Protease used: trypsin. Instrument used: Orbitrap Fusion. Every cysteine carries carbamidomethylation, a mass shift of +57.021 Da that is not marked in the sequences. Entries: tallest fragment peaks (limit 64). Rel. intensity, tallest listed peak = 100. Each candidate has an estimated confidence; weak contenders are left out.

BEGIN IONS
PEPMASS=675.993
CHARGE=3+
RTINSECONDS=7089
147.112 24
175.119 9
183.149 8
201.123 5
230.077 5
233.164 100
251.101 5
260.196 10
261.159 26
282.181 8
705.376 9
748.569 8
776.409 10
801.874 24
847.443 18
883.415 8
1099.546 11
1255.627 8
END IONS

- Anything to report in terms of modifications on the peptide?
  Yep: deamidation on N9.

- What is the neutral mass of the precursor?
  Applying (m/z − 1.00728) × 3 yields 2024.957 Da.

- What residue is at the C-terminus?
  Lysine, i.e. K.

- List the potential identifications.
  FLYSMEGVN[Deamidated]HAAATSGEIK - very likely, 95%

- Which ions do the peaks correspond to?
  - 233.164: a2
- 261.159: b2
- 147.112: y1
- 801.874: y16^2
- 847.443: y9
- 260.196: y2
- 776.409: y8
- 705.376: y7
- 1255.627: y13
- 251.101: int(YS)

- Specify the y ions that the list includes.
  y1, y2, y7, y8, y9, y13 and y16.

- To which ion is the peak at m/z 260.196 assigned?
  It is y2 at m/z 260.196: the last 2 residues (IK), charge 1+.